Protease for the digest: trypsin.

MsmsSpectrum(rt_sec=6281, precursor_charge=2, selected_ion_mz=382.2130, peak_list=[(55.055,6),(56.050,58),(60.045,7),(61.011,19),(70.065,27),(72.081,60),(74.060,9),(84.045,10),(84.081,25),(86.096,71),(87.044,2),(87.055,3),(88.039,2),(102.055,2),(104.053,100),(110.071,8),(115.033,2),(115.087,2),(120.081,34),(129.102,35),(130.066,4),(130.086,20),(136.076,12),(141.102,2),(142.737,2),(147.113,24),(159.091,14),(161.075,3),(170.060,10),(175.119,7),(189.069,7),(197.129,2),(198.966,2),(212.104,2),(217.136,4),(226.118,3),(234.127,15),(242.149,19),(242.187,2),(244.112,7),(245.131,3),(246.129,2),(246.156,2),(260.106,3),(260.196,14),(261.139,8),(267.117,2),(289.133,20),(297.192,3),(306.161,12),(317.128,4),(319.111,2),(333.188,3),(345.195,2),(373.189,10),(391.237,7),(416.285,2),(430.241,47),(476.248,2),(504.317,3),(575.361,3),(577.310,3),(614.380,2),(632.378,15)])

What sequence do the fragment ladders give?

Given a precursor m/z of 382.2130 and a charge of 2+, the neutral mass equals 762.411 Da.

Take water plus a proton (19.018) as the start and read the y series from the C-terminus:
y1 147.113: +128.095 = K
y2 260.196: +113.083 = L/I
y3 391.237: +131.041 = M
y4 504.317: +113.080 = L/I
y5 575.361: +71.044 = A
y6 632.378: +57.017 = G
End of the y ladder to MH+: 131.04 = M

The b ions, taken from the N-terminus, build up from a proton (1.007):
b2 189.069: +188.062 = tentatively G + M, or S + T, order unknown
b3 260.106: +71.037 = A
b4 373.189: +113.083 = L/I
From the last b ion to the whole peptide (MH+, less water): 372.22 = residues not identified by this step

The sequence assigned to this spectrum is MGALMLK, and its computed mass is 762.413 Da. The steps do not tell L from I, so the letters chosen there are not shown by the ladders.

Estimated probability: 0.99
Ion assignments: 84.081 (Imm-K-NH3), 86.096 (Imm-L/I), 104.053 (Imm-M), 129.102 (y(1)-H2O), 130.086 (y(1)-NH3), 147.113 (y(1)), 161.075 (a(2)), 189.069 (b(2)), 242.149 (int GAL), 242.187 (y(2)-H2O), 260.106 (b(3)), 260.196 (y(2)), 345.195 (a(4)), 373.189 (b(4)), 391.237 (y(3)), 504.317 (y(4)), 575.361 (y(5)), 632.378 (y(6))